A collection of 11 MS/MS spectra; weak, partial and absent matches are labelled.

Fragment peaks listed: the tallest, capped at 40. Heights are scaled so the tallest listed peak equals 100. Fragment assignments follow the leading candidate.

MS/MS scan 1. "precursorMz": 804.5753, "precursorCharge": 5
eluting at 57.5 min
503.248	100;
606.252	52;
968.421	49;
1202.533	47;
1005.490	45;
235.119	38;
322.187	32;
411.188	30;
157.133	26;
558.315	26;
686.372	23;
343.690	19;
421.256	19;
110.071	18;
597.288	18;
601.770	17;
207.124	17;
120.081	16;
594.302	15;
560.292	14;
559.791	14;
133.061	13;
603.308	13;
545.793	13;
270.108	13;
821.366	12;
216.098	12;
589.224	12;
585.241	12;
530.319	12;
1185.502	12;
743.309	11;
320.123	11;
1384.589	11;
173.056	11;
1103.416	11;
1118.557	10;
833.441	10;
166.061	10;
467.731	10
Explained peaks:
mz,ion
110.071,Imm-H
120.081,Imm-F
133.061,y1
157.133,a2
173.056,y2-NH3
207.124,int. PH-CO
216.098,int. SQ
235.119,int. PH
270.108,int. PGD
320.123,y3-NH3
322.187,b3
343.690,b6^2+
421.256,b4
503.248,b9^2+
530.319,a5
558.315,b5
559.791,b10^2+
560.292,b10^2+ isotope
589.224,y6-NH3
594.302,b11-H2O^2+
597.288,int. PHPQH
601.770,y11^2+
603.308,b11^2+
606.252,y6
686.372,b6
743.309,y7
833.441,b7
968.421,y9
1005.490,b9
1185.502,y11-NH3
1202.533,y11
Ranking: {"AIHVHQFGDLSQGC(+57.02)ESTGPHYNPLAVPHPQHPGDFGN selected as M+1": "85%", "something unlisted": "15%"}
Chemical formula: C177H253N53O54S
Matched intensity: 86%

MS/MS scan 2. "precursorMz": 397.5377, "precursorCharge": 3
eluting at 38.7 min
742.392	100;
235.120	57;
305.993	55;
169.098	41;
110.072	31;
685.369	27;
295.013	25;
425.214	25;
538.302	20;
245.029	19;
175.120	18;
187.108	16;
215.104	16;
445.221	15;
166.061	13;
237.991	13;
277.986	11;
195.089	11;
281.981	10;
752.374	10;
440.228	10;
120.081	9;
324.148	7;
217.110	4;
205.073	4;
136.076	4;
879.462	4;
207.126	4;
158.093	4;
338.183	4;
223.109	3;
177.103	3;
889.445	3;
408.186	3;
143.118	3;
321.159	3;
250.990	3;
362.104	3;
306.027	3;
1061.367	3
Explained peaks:
mz,ion
110.072,Imm-H
120.081,Imm-F
136.076,Imm-Y
158.093,y1-NH3
175.120,y1
187.108,a2
195.089,int. HG
207.126,int. PH-CO
215.104,b2
235.120,int. PH
321.159,y2-NH3
338.183,y2
408.186,y3-NH3
425.214,y3
440.228,y7^2+
538.302,y4
685.369,y5
742.392,y6
Ranking: {"VDPHGFISYR": "99%"}
Chemical formula: C55H79N15O15
Mass error: +2.7 ppm
Matched intensity: 59%

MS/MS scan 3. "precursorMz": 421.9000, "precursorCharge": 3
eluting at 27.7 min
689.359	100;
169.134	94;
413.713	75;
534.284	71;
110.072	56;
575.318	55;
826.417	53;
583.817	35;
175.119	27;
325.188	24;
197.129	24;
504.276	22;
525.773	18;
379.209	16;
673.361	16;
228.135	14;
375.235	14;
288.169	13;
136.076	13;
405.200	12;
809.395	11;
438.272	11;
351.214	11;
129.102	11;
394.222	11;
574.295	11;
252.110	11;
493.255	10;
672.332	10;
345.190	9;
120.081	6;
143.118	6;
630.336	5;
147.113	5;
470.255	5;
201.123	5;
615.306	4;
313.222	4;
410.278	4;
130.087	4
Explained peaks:
mz,ion
110.072,Imm-H
169.134,a2
175.119,y1
197.129,b2
201.123,int. SL
228.135,int. VGA
252.110,int. HN
288.169,b6^2+
325.188,b4
345.190,b7^2+
375.235,y3
379.209,int. GAIH
405.200,y7-NH3^2+
410.278,a5
413.713,y7^2+
438.272,b5
470.255,y8^2+
504.276,y4
525.773,y10-NH3^2+
534.284,y10^2+
575.318,y5
583.817,y11^2+
672.332,y6-NH3
809.395,y7-NH3
826.417,y7
Ranking: {"PVGAIHNAESLR": "99%"}
Chemical formula: C54H90N18O17
Mass error: +4.0 ppm
Matched intensity: 76%

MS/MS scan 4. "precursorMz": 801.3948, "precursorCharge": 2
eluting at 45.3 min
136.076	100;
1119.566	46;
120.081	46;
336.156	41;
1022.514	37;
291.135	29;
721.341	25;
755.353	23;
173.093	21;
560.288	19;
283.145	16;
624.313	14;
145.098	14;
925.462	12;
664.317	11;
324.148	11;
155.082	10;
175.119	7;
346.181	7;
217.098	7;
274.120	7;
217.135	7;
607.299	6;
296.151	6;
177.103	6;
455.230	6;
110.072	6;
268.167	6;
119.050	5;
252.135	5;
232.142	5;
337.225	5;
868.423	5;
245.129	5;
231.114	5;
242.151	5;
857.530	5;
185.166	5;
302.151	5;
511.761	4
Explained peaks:
mz,ion
120.081,Imm-F
136.076,Imm-Y
145.098,a2
155.082,b2-H2O
173.093,b2
175.119,y1
217.135,int. FP-CO
232.142,y2
245.129,int. FP
252.135,int. PPG
268.167,int. PGI
336.156,b3
346.181,int. IMT
511.761,y9^2+
560.288,y10^2+
624.313,y5
755.353,y6
925.462,y8
1022.514,y9
1119.566,y10
Ranking: {"TAYFPPGIMTQYGR": "99%"}
Chemical formula: C74H108N18O20S
Mass error: +2.7 ppm
Matched intensity: 71%

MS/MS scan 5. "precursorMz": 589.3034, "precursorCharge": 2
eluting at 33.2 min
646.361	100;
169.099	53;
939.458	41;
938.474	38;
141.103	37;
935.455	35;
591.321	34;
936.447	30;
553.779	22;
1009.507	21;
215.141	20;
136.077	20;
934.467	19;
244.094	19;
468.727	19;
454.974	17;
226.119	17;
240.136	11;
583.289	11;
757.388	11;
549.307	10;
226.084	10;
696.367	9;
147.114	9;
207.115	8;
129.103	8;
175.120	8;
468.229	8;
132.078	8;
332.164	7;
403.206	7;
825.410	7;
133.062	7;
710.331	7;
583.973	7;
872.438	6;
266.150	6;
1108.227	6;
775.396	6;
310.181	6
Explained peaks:
mz,ion
129.103,y1-H2O
136.077,Imm-Y
141.103,a2
147.114,y1
169.099,b2
240.136,b3
266.150,int. PPA
310.181,y2
332.164,int. PAY
549.307,y5
553.779,y10^2+
646.361,y6
938.474,y8
1009.507,y9
Ranking: {"APAYQ(+0.98)PPAAYK": "99%"}
Chemical formula: C56H80N12O16
Mass error: +9.1 ppm
Matched intensity: 48%

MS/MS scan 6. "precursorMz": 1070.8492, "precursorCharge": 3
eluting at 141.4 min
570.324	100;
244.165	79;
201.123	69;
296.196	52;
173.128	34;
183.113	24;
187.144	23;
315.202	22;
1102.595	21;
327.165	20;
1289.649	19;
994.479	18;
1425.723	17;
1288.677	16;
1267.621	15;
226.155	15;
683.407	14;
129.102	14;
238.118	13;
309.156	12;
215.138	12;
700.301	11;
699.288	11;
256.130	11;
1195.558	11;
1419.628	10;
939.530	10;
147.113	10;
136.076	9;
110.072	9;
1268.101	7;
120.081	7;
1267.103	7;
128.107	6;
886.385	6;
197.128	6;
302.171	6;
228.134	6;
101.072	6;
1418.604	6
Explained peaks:
mz,ion
101.072,Imm-Q
120.081,b2-NH3^2+
129.102,y1-H2O
136.076,Imm-Y
147.113,y1
226.155,y2-H2O
228.134,y5-H2O^2+
238.118,int. PGT-H2O
244.165,y2
256.130,int. PGT
302.171,int. TIS
315.202,y3
327.165,int. PGTA
570.324,y6
683.407,y7
939.530,y9
1102.595,y10
1195.558,y23-NH3^2+
1288.677,y11
Ranking: {"RVTISC(+57.02)SGSSSNIGSNTVN(+0.98)WYQQLPGTAPK": "35%", "RVTISC(+57.02)SGSSSNIGSN(+0.98)TVNWYQQLPGTAPK": "30%", "RVTISC(+57.02)SGSSSN(+0.98)IGSNTVNWYQQLPGTAPK": "15%", "RVTISC(+57.02)SGSSSNIGSNTVNWYQQLPGTAPK selected as M+1": "10%"}

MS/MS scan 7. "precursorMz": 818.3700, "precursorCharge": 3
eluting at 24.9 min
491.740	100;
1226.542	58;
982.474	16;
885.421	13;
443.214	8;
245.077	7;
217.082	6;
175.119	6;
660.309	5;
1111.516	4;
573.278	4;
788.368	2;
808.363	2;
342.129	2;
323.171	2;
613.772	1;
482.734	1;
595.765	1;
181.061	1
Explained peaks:
mz,ion
175.119,y1
217.082,int. SQ(+0.98)
245.077,int. DE
323.171,int. PPQ
342.129,int. DEP
443.214,y7^2+
482.734,y8-H2O^2+
491.740,y8^2+
573.278,y4
613.772,y10^2+
660.309,y5
788.368,y6
885.421,y7
982.474,y8
1111.516,y9
1226.542,y10
Ranking: {"GSQ(+0.98)ARHFWQQDEPPQSPWDR": "25%", "GSQARHFWQQ(+0.98)DEPPQSPWDR": "25%", "GSQARHFWQ(+0.98)QDEPPQSPWDR": "25%", "GSQARHFWQQDEPPQSPWDR selected as M+1": "15%"}

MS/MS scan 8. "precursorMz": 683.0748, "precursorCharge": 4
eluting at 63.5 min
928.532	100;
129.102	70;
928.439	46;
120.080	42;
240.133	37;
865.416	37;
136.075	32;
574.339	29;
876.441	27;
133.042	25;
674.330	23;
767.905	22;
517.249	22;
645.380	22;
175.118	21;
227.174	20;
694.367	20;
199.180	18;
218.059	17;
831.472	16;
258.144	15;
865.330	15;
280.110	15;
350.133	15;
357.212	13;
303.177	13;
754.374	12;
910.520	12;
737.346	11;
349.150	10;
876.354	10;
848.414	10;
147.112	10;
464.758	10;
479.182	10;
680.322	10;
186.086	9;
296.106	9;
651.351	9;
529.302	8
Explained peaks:
mz,ion
120.080,Imm-F
133.042,Imm-C(cam)
136.075,Imm-Y
175.118,y1
240.133,b2-H2O
258.144,b2
303.177,y2
349.150,int. YGQ
350.133,int. FSD
357.212,b3
464.758,y8^2+
479.182,int. FSDE
517.249,b4
574.339,y5
645.380,y6
Ranking: {"KEVC(+57.02)YGQLGC(+57.02)FSDEKPWAGTLQR": "90%"}
Chemical formula: C119H181N33O37S2
Mass error: -1.3 ppm
Matched intensity: 36%

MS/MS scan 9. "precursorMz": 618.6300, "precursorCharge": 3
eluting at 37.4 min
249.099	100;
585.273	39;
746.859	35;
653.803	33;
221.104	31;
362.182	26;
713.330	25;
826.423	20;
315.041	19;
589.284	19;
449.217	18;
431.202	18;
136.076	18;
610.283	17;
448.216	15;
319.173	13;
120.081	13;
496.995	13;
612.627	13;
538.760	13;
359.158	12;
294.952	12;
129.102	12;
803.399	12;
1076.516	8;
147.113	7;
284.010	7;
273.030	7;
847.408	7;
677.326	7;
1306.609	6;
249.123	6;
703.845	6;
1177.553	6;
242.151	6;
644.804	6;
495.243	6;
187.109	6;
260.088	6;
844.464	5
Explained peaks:
mz,ion
136.076,Imm-Y
187.109,int. SV
221.104,a2
242.151,int. LQ
249.099,b2
319.173,y3
362.182,b3
431.202,b4-H2O
448.216,y4
449.217,b4
495.243,y8^2+
538.760,y9^2+
585.273,y5
589.284,y10^2+
612.627,prec-H2O^3+
644.804,y11-H2O^2+
653.803,y11^2+
677.326,b6
703.845,b12^2+
713.330,y6
746.859,y13^2+
803.399,y14^2+
826.423,y7
847.408,b8-H2O
1076.516,y9
1177.553,y10
1306.609,y11
Ranking: {"(-17.03)-QHLSVETSYLQHESGR": "90%"}
Chemical formula: C79H120N24O28
Mass error: -1.2 ppm
Matched intensity: 79%

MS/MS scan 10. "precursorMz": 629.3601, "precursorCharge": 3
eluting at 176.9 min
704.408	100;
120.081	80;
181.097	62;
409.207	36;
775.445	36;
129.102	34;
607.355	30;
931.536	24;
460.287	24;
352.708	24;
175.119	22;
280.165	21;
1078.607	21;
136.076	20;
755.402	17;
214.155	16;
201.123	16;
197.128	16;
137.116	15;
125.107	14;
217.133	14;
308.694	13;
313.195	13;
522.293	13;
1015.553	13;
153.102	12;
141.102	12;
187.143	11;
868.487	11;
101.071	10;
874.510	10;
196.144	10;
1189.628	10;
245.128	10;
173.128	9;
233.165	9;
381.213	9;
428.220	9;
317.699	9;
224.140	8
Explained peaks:
mz,ion
101.071,Imm-Q
120.081,Imm-F
175.119,y1
217.133,int. PF-CO
245.128,int. PF
352.708,y6^2+
460.287,y4
607.355,y5
704.408,y6
755.402,b14-H2O^2+
775.445,y7
874.510,y8
931.536,y9
1078.607,y10
1189.628,y11-NH3
Ranking: {"(+42.01)-PAVELKQFGVAPFTIAR": "98%"}
Chemical formula: C89H140N22O23
Mass error: +6.5 ppm
Matched intensity: 51%

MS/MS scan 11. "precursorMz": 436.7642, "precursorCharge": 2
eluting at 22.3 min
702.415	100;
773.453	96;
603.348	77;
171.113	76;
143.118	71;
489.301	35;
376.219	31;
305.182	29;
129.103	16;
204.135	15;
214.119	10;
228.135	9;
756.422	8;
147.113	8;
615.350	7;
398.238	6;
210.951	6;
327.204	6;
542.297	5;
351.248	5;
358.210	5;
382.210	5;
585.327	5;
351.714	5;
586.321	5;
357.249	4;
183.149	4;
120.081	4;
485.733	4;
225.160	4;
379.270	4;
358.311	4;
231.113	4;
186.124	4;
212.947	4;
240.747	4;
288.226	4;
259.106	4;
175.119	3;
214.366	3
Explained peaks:
mz,ion
129.103,y1-H2O
143.118,a2
147.113,y1
171.113,b2
186.124,y2-H2O
204.135,y2
214.119,int. VN
228.135,int. NL
305.182,y3
327.204,int. VNL
351.714,y7^2+
358.210,y4-H2O
376.219,y4
398.238,int. AVNL
489.301,y5
586.321,y6-NH3
603.348,y6
702.415,y7
756.422,y8-NH3
773.453,y8
Ranking: {"VAVNLATGK": "99%"}
Chemical formula: C38H69N11O12
Mass error: +1.3 ppm
Matched intensity: 88%

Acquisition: The material is from Homo sapiens. Fragmentation = HCD.